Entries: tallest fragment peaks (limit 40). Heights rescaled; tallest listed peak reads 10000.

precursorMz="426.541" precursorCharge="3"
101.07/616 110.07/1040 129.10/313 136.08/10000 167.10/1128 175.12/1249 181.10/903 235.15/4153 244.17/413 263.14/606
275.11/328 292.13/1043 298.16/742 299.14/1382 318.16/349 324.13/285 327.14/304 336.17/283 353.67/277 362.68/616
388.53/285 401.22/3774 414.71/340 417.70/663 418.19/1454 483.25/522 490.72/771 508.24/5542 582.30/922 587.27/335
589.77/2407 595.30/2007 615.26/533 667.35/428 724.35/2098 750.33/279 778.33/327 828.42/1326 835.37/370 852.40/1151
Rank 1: VYYQEH(+57.02)PER, 90%
Modifications: carbamidomethylation on H6
Chemical formula: C57H80N16O18
Calculated monoisotopic mass: 1276.5837 Da
Matched intensity: 81%
Bonds covered: 7 of 8
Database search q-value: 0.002
Ion assignments: 101.07 [Imm-Q], 110.07 [Imm-H], 136.08 [Imm-Y], 175.12 [y1+], 235.15 [a2+], 263.14 [b2+], 292.13 [internal-YQ], 298.16 [y4++], 299.14 [internal-YY-CO], 324.13 [internal-EH(+57.02)], 327.14 [internal-YY], 353.67 [y5-H2O++], 362.68 [y5++], 401.22 [y3+], 417.70 [y6-H2O++], 418.19 [y6-NH3++], 508.24 [y7++], 589.77 [y8++], 595.30 [y4+], 615.26 [internal-YQEH(+57.02)], 724.35 [y5+], 852.40 [y6+]

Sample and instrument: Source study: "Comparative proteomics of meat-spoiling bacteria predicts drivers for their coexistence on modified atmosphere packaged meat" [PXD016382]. Conditions of this sample: material: bacterial cells; medium: meat simulation medium; time: exponential growth phase. Digestion of the proteins employed trypsin. Spectra were recorded on Q Exactive HF-X using HCD fragmentation.